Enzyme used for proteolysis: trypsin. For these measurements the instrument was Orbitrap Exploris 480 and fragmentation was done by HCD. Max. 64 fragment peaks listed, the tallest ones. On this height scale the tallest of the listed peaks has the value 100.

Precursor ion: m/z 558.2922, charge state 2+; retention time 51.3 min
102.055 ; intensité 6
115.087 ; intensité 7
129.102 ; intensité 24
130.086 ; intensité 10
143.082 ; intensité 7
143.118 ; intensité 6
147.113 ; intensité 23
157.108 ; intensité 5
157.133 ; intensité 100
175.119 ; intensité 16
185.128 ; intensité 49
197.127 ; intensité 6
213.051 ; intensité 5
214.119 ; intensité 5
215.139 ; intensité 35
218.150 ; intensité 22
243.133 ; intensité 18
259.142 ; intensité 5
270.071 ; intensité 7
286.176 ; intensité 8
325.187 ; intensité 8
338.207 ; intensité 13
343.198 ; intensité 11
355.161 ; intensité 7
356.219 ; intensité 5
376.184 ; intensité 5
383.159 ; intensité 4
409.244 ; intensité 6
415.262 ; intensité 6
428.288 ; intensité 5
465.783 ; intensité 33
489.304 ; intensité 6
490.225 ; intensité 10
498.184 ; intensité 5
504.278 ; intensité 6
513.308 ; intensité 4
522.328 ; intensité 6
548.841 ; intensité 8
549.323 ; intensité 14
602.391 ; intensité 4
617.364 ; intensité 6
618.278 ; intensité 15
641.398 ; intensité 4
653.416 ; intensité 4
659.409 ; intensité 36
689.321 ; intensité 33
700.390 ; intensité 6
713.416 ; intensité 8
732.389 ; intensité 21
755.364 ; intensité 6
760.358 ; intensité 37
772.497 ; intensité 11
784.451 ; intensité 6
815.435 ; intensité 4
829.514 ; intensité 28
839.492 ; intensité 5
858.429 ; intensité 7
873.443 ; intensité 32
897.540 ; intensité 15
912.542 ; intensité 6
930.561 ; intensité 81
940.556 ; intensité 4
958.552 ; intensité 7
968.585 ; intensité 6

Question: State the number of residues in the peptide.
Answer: It contains 10 residues.

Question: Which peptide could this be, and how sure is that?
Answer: EILAAQAEDR
Confidence: 0.90

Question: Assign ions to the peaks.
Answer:
102.06 → a1
157.11 → y1-H2O
175.12 → y1
215.14 → a2
243.13 → b2
338.21 → b3-H2O
356.22 → b3
409.24 → b4-H2O
490.23 → y4
618.28 → y5
689.32 → y6
760.36 → y7
873.44 → y8